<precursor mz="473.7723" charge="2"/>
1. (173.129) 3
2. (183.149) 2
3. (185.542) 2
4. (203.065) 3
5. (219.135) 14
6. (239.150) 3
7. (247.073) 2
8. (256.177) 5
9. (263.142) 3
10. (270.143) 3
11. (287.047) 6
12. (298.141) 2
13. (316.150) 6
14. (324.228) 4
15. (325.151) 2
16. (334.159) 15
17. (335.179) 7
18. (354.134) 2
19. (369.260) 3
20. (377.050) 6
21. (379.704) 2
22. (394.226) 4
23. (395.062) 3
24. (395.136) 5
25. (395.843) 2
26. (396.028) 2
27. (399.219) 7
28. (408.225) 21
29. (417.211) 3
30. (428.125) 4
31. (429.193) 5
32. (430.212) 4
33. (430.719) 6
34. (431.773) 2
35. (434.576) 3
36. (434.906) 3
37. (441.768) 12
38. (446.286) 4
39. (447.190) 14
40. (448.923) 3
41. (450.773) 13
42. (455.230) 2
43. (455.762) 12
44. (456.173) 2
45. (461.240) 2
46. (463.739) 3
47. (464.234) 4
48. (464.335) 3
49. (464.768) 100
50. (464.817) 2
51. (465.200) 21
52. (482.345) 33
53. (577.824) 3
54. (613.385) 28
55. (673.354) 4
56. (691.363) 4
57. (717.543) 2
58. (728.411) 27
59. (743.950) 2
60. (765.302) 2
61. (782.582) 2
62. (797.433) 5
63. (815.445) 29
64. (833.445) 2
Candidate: VRLIMDSL
How sure: confident
Modified residues: none | Chemical formula: C41H75N11O12S | Intensity explained: 68% | Backbone bonds with an ion: 6 of 7 | Protein: Mitofusin-2 (MFN2, O95140) | Position in protein: 372-379 | Organism: Homo sapiens | Measured neutral mass: 945.530 Da | Order taken from the database: V1-R2
Annotated peaks: int(DS) = 203.065; y2 = 219.135; b2-NH3 = 239.150; int(MD) = 247.073; b2 = 256.177; y3-H2O = 316.150; y3 = 334.159; b3 = 369.260; b7-H2O^2+ = 399.219; b7^2+ = 408.225; y4-H2O = 447.190; b4-H2O = 464.335; precursor-H2O^2+ = 464.768; y4 = 465.200; b4 = 482.345; b5 = 613.385; y6-H2O = 673.354; y6 = 691.363; b6 = 728.411; b7-H2O = 797.433; b7 = 815.445

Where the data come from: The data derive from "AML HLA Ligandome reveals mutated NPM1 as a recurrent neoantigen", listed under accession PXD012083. The sample derives from Homo sapiens. Conditions of this sample: material: peripheral blood mononuclear cells; clinical group: acute myeloid leukemia; extract: HLA-bound peptides (immunoprecipitation). Digestion enzyme: none used. Fragmentation = CID.